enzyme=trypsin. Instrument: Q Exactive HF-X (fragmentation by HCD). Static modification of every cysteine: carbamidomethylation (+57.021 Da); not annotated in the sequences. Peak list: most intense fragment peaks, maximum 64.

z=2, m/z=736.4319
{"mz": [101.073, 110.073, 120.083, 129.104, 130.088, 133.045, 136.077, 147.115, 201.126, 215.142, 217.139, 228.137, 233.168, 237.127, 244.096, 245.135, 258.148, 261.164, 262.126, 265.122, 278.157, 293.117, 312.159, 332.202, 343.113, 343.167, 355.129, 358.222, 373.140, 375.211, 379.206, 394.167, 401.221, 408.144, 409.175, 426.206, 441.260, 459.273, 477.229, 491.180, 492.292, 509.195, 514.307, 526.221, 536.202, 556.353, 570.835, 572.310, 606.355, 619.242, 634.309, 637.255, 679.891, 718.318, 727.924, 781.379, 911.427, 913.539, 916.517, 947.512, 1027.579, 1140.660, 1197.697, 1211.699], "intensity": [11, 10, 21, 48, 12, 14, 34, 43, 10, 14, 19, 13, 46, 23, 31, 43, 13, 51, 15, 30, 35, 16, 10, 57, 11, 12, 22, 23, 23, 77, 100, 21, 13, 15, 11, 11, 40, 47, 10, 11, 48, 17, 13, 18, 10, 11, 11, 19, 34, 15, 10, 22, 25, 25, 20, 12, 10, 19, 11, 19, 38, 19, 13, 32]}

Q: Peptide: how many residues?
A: Peptide length = 13 residues.

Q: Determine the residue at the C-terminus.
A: That is lysine (K).

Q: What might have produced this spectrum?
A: IFALNSNRPLAQK (99%)

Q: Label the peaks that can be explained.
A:
- 332.202: b3
- 261.164: b2
- 129.104: y1-H2O
- 233.168: a2
- 147.115: y1
- 1027.579: y9
- 606.355: y11++
- 1211.699: y11
- 679.891: y12++
- 120.083: imm(F)
- 727.924: precursor-NH3++
- 913.539: y8
- 1140.660: y10
- 258.148: y2-NH3
- 1197.697: b11
- 130.088: y1-NH3
- 570.835: y10++
- 556.353: y5
- 916.517: b8
- 101.073: imm(Q)

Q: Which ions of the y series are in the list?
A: y1, y5, y8, y9, y10, y11 and y12.

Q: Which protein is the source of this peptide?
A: Ribose-phosphate pyrophosphokinase (prs, A0A2R8A412, Carnobacterium divergens), residues 12 to 24.

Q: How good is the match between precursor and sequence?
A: Calculation gives m/z 736.4226, hence an error of +12.6 ppm.